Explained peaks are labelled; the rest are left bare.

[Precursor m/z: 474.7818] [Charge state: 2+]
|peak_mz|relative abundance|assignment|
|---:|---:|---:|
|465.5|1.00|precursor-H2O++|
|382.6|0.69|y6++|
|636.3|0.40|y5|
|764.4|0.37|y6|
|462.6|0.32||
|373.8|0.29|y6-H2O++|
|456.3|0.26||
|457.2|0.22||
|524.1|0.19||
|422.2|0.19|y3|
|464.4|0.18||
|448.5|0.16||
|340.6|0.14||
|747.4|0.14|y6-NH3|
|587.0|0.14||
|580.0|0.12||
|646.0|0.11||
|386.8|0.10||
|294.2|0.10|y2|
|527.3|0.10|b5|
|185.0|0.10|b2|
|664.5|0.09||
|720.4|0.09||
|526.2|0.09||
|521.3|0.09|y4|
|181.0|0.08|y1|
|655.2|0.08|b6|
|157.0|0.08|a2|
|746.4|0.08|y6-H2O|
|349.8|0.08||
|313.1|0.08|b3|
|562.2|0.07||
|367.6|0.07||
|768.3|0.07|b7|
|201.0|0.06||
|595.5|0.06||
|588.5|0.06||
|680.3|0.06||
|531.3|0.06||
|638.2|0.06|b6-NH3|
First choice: ALQDVQIR[+6.0201]
Probability correct: 0.99
Molecular formula: C34[13C]6H71N13O13
Explained intensity: 59%
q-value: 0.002
Protein: Enhancer of mRNA-decapping protein 4 (EDC4, Q6P2E9)
Location: 515-522
Taxon: Homo sapiens
Observed mass: 947.549 Da

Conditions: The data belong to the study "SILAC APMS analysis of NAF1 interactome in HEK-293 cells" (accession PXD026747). Taxonomy: Homo sapiens. SILAC (light/medium/heavy) GFP-Trap IP, SDS-PAGE, ten gel slices, in-gel trypsin digestion, nanoLC on LTQ Orbitrap Elite, CID in ion trap. Experimental condition: strain: Flp-In T-REx 293; material: cells; time: 3 h induction. The proteins had been digested by trypsin. Which instrument? LTQ Orbitrap Elite. Fragment m/z values are accurate only to about 0.5.